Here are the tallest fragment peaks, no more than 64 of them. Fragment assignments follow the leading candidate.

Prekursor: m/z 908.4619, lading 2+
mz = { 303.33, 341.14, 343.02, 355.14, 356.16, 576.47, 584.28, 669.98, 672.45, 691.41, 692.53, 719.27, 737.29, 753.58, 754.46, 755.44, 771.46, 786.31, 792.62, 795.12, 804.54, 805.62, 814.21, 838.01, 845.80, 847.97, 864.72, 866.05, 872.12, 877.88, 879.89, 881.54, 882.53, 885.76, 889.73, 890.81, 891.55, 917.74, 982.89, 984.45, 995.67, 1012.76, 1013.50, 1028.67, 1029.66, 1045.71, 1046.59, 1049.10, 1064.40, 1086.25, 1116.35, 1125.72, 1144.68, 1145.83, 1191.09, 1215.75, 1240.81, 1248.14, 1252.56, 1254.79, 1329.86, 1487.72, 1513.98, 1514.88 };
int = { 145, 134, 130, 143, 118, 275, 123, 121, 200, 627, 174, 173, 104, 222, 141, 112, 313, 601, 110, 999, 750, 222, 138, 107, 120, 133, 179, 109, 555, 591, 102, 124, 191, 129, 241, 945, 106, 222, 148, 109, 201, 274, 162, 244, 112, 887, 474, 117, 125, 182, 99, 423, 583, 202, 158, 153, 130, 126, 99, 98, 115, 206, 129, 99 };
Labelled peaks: [(303.33, "y(3)"), (576.47, "y(6)"), (584.28, "b(6)-NH3"), (672.45, "b(7)"), (691.41, "y(7)"), (692.53, "y(7) isotope"), (753.58, "b(8)-H2O"), (771.46, "b(8)"), (795.12, "y(16)^2"), (804.54, "y(8)"), (805.62, "y(8) isotope"), (881.54, "b(9)-H2O"), (882.53, "b(9)-NH3"), (995.67, "b(10)-NH3"), (1012.76, "b(10)"), (1045.71, "y(10)"), (1046.59, "y(10) isotope"), (1125.72, "b(11)"), (1144.68, "y(11)"), (1145.83, "y(11) isotope"), (1215.75, "y(12)"), (1240.81, "b(12)"), (1329.86, "y(13)"), (1487.72, "y(15)"), (1513.98, "b(15)"), (1514.88, "b(15) isotope")]
Best hit: NITGTNAVQILDSADGAR
Assignment confidence: secure, 99%
Other candidates: nothing close
Chemical formula: C74H126N24O29
Calculated monoisotopic mass: 1814.9123 Da
Matched intensity: 53%
Organism: Butyrivibrio fibrisolvens

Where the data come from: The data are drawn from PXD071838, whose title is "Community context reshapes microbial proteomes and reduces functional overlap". Proteins were proteolysed with trypsin. Acquired with CID fragmentation. Fragment tolerance: 0.5 m/z.